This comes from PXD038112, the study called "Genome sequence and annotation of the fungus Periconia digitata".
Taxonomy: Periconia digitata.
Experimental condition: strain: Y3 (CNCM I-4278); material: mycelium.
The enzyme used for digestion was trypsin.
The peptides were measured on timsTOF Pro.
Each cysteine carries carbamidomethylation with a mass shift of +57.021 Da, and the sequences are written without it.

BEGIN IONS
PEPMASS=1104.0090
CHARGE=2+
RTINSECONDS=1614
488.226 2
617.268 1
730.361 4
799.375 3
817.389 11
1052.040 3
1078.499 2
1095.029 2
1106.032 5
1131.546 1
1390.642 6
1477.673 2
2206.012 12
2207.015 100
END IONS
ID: ASSEIIESPPVDGGDSVEYQK (0.60) / another sequence or form (0.40)
Precursor neutral mass: 2206.003 Da
Peak assignments:
mz,ion
730.361,b7
799.375,b8-18
817.389,b8
1390.642,y13
1477.673,y14
2207.015,p